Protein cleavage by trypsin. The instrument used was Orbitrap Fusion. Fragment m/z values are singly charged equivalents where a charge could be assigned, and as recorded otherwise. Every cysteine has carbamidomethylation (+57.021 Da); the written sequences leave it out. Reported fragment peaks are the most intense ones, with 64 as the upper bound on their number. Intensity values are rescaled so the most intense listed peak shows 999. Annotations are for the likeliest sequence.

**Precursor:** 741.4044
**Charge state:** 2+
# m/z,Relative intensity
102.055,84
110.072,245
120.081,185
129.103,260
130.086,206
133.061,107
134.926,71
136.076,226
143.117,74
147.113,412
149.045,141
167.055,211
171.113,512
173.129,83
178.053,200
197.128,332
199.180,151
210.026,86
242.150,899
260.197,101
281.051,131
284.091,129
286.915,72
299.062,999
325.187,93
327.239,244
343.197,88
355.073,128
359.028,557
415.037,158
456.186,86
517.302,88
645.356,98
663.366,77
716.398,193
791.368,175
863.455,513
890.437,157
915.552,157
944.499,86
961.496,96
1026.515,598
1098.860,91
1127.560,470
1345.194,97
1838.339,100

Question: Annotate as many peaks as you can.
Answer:
ion	m/z
y1	147.113
y2	260.197
y5	517.302
y6	645.356
y7	716.398
y8	863.455
y9	1026.515
y10	1127.560
b2	171.113
b3	242.150
y1-H2O	129.103
y1-NH3	130.086
a2	143.117
internal GALT	343.197
imm F	120.081
imm Y	136.076

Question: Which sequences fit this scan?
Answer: IGALTYFAQADALK
Confidence: 99%

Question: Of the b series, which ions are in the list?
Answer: b2 and b3.

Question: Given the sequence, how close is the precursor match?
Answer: theoretical_mz=741.4036; error=+1.1 ppm.

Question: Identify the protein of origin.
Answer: Long-chain-fatty-acid--CoA ligase ACSBG2 (ACSBG2, Q5FVE4), residues 289 to 302.